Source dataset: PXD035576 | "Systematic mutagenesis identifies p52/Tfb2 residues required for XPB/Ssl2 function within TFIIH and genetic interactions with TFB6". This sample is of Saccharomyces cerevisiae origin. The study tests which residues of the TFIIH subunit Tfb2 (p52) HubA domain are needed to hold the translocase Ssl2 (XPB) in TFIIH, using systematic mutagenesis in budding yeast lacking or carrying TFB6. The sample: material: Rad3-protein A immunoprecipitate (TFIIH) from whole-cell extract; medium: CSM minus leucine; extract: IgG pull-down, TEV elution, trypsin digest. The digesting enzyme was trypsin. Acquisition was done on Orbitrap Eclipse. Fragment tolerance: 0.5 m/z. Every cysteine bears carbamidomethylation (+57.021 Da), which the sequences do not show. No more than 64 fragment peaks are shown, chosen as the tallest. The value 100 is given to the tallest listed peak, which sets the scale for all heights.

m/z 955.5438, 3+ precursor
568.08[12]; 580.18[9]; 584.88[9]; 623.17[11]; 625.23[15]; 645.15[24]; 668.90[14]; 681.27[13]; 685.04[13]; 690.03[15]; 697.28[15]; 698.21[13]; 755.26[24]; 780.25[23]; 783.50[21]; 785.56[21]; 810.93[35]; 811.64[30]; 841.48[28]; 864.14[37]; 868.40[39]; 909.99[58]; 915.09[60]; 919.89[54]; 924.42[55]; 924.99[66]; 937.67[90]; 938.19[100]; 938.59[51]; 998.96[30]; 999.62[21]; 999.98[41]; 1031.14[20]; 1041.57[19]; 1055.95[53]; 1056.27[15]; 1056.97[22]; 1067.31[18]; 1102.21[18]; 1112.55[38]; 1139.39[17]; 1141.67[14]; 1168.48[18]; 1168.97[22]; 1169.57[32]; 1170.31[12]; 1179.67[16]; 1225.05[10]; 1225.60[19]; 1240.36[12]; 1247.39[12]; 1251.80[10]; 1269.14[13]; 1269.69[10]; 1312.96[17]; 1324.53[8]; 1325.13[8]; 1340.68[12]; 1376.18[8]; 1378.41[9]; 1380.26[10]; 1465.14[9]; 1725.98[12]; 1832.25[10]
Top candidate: TNLSLLLLITYSIITLLYIFDHER
ID confidence: high
PTMs: none
Precursor error: -0.1 ppm
Share of listed intensity explained: 18%
Source protein: Vacuolar membrane protease (PFF1, P38244)
Protein positions: 16-39
Protein's organism: Saccharomyces cerevisiae
Neutral mass: 2863.610 Da
Residues the ladder does not order: T1-N2, I9-Y11, S12-I14, T15-R24
Annotated peaks:
mz,ion
810.93,y_13^2+
998.96,y_16^2+
1055.95,y_17^2+
1112.55,y_18^2+
1168.97,y_19^2+
1225.60,y_20^2+
1269.14,y_21^2+
1325.13,y_22^2+
868.40,b_8
780.25,b_14^2+